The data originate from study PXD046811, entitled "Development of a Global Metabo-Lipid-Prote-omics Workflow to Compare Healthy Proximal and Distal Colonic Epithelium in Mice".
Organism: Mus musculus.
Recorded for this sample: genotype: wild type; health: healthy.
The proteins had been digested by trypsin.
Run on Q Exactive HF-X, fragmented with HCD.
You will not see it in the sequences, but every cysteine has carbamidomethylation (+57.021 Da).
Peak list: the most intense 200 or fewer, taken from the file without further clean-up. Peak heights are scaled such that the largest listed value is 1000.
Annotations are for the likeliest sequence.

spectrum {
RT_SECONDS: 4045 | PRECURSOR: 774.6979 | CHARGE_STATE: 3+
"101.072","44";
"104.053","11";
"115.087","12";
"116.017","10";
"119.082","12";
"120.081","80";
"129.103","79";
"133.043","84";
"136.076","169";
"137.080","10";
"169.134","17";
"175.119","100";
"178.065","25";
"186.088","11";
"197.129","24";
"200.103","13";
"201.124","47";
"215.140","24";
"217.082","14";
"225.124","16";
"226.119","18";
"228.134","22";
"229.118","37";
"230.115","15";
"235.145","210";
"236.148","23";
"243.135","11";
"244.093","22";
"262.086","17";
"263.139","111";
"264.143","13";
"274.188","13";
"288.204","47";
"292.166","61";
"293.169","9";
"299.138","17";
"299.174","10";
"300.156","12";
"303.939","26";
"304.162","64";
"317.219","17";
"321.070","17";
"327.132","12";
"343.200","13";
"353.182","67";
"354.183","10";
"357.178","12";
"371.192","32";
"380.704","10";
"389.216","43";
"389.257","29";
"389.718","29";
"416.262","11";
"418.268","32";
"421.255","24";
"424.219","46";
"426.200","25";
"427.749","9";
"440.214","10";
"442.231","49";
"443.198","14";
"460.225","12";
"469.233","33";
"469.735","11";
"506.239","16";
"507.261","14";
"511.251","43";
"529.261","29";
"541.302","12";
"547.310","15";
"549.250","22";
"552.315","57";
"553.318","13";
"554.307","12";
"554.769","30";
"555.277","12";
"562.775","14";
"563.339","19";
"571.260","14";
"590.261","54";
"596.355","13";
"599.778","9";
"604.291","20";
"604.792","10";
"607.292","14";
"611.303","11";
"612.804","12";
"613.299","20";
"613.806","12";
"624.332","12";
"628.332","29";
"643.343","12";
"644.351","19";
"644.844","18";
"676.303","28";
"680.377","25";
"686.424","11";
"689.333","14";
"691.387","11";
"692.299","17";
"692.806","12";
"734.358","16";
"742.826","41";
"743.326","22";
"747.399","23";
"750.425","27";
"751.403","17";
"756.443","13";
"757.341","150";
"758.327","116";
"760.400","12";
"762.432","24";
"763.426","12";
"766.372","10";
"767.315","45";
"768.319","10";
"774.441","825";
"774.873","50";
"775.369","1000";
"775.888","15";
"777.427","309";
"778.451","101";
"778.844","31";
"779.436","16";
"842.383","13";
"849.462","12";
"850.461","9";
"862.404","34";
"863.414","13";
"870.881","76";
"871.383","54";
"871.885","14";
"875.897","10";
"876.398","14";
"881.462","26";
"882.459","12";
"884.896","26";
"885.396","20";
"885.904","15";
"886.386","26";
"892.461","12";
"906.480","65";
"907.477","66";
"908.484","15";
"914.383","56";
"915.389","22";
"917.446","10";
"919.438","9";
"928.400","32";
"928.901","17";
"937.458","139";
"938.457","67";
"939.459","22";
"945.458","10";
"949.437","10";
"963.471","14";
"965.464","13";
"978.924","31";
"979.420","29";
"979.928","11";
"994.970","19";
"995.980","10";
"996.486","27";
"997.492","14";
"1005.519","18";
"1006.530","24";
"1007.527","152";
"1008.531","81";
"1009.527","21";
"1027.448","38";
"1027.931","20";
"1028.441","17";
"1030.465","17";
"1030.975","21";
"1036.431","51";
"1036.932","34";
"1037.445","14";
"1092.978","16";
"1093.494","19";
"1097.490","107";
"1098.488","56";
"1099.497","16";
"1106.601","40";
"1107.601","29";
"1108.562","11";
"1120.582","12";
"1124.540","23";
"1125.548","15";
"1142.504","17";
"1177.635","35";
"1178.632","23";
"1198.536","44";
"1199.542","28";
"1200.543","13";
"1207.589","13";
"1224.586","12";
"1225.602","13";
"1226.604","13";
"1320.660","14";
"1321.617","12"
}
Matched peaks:
175.12: y1 +R
288.20: y2 +I
389.26: y3 +T
552.32: y4 +Y
680.38: y5 +Q
777.43: y6 +P
389.22: y6^2
937.46: y7 +C
469.23: y7^2
1097.49: y8 +C
549.25: y8^2
1198.54: y9 +T
599.78: y9^2
884.90: y14^2
1030.47: y16^2 +YK
263.14: b2 +YV
426.20: b3 +Y
750.43: b6 +KPV
881.46: b7 +M
996.49: b8 +D
1124.54: b9 +Q
562.78: b9^2
1225.60: b10 +T
613.30: b10^2
760.40: y6-17
380.70: y6-17^2
919.44: y7-18
460.23: y7-18^2
875.90: y14-18^2
1207.59: b10-18
604.29: b10-18^2
235.15: a2
443.20: int(PVMD)
101.07: imm(Q)
104.05: imm(M)
133.04: imm(C(cam))
136.08: imm(Y)
137.08: imm(Y) 13C
236.15: a2 13C
264.14: b2 13C
389.72: y6^2 13C
469.74: y7^2 13C
553.32: y4 13C
604.79: b10-18^2 13C
613.81: b10^2 13C
876.40: y14-18^2 13C
882.46: b7 13C
885.40: y14^2 13C
885.90: y14^2 13C2
938.46: y7 13C
939.46: y7 13C2
997.49: b8 13C
1030.98: y16^2 13C
1098.49: y8 13C
1099.50: y8 13C2
1125.55: b9 13C
1199.54: y9 13C
1200.54: y9 13C2
1226.60: b10 13C
Likeliest peptide: YVYKPVMDQTCCPQYTIR - near certain
Modified residues: only the fixed ones | Monoisotopic mass: 2321.0643 Da | Precursor error: +3.3 ppm | Explained intensity: 30% | Cleavages seen: 15 of 17 | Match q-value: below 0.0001 | Protein match: Arginyl-tRNA--protein transferase 1 (Ate1, Q9Z2A5) | Residues: 61-78 | Organism: Mus musculus | Neutral mass: 2321.072 Da | Stretches of unproven order: Y1-V2, P5-V6
Likely co-fragmented peptide: EIQAVTGNSQVFVR, 2+, precursor 774.41. Ions: b2 243.14, y2 274.19, b3 371.19, y3 421.26, b4 442.23, b5 541.30, y7 849.46, y8 906.48, y9 1007.53, y10 1106.60, y11 1177.64